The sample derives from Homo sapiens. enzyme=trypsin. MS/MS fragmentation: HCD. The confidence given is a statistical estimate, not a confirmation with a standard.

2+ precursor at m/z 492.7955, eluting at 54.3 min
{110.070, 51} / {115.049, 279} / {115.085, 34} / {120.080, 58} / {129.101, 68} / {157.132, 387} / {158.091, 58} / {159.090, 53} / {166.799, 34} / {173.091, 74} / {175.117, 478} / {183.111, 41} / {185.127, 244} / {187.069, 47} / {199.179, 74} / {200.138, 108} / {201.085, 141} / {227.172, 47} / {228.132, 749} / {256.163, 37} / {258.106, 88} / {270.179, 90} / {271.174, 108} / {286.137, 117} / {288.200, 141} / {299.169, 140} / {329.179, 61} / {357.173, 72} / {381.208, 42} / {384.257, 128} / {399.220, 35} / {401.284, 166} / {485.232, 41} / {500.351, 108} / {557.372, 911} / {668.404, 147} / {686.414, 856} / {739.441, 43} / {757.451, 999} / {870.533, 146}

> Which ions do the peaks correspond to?
mz,ion
175.117,y1+
288.200,y2+
401.284,y3+
500.351,y4+
557.372,y5+
686.414,y6+
757.451,y7+
870.533,y8+
115.049,b1+
228.132,b2+
299.169,b3+
485.232,b5+
158.091,y1-NH3+
384.257,y3-NH3+
668.404,y6-H2O+
739.441,y7-H2O+
200.138,a2+
271.174,a3+
157.132,internal-LA-CO
173.091,internal-AE-CO
185.127,internal-LA
187.069,internal-EG
199.179,internal-LL-CO
201.085,internal-AE
227.172,internal-LL
258.106,internal-AEG
270.179,internal-GVL
286.137,internal-EGV
357.173,internal-AEGV
399.220,internal-EGVL

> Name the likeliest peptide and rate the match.
1. (+43.01)-ALAEGVLLR (0.99)

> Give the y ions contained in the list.
y1, y2, y3, y4, y5, y6, y7 and y8.

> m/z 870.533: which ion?
The m/z 870.533 peak is y8+, meaning the last 8 residues (LAEGVLLR), charge 1+.

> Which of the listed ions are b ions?
b1, b2, b3 and b5.